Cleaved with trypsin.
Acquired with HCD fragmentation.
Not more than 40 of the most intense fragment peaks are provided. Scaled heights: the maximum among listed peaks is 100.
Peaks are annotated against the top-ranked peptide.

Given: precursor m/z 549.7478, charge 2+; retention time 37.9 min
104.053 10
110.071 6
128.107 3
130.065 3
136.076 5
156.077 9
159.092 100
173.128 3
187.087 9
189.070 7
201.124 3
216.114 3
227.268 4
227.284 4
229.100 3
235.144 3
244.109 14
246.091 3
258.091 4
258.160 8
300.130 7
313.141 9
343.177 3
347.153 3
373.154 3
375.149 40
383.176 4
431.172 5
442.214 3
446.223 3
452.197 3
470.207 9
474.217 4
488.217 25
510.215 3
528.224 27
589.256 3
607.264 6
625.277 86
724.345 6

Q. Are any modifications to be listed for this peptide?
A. The answer is no.

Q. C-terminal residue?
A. It is histidine (H).

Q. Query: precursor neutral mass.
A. First m/z − 1.00728, then × 2: 1097.481 Da.

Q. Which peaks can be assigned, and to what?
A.
* 104.053 = imm M
* 110.071 = imm H
* 156.077 = y1
* 159.092 = imm W
* 189.070 = b2
* 216.114 = int(GW-CO)
* 229.100 = int(PM)
* 244.109 = int(GW)
* 300.130 = y3
* 313.141 = y6 2+
* 343.177 = int(GWV)
* 347.153 = a3
* 373.154 = int(PMGS)
* 375.149 = b3
* 383.176 = int(PPMG)
* 431.172 = y4
* 446.223 = a4
* 470.207 = int(PPMGS)
* 474.217 = b4
* 510.215 = y5-H2O
* 528.224 = y5
* 607.264 = y6-H2O
* 625.277 = y6
* 724.345 = y7

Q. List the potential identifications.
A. {"MGWVPPMGSH": "near certain"}

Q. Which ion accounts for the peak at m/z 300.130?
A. The identity of the m/z 300.130 peak is y3: the last 3 residues (GSH), charge 1+.

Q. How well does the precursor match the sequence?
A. Computed m/z 549.7466, giving +2.2 ppm error.

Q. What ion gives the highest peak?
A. Ion: imm W. m/z: 159.092. Corresponds to the immonium ion of tryptophan.

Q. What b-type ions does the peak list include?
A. b2, b3 and b4.